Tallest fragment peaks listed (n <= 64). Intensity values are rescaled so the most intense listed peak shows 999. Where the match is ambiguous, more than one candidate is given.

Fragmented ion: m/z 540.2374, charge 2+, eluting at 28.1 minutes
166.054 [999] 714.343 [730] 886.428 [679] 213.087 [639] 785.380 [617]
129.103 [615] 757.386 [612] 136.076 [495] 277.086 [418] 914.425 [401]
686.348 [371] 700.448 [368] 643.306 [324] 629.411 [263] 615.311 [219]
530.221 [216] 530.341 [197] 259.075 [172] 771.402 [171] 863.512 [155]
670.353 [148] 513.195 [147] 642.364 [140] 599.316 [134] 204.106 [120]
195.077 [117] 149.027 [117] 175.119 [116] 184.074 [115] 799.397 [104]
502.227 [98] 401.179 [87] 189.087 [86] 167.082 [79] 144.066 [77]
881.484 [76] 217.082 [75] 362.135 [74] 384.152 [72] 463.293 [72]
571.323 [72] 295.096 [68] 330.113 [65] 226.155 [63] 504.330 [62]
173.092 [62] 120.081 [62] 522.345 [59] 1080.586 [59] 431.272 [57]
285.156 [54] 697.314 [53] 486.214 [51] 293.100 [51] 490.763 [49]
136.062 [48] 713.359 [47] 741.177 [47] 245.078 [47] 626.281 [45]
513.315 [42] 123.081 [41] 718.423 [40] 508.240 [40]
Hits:
1. DERELAAEM[+15.9949]	0.99
Modified residues: oxidation on M9; Molecular formula: C42H70N12O19S; Theoretical neutral mass: 1078.4601 Da; Matched intensity: 54%; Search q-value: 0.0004; From protein: Splicing factor 3B subunit 3 (SF3B3, Q15393); Residues: 830-838; Neutral mass: 1078.460 Da
Matched peaks:
ion	m/z
y1	166.054
b6	714.343
a8	886.428
b7	785.380
a7	757.386
y2-H2O	277.086
b8	914.425
a6	686.348
b5	643.306
a5	615.311
b4	530.221
y7-CH4SO	771.402
b4-NH3	513.195
a4	502.227
b3	401.179
a2	217.082
b3-NH3	384.152
y2	295.096
b6-NH3	697.314
b2	245.078
b5-NH3	626.281
prec-CH4SO²⁺	508.240

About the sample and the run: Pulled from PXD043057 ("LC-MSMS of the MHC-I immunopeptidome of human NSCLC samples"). The specimen is from Homo sapiens. Conditions of this sample: material: lung tumor tissue; clinical group: non-small cell lung carcinoma; extract: MHC class I immunoprecipitation (W6/32), eluted peptides. Enzyme: none (no digestion step). The data come from orbitrap.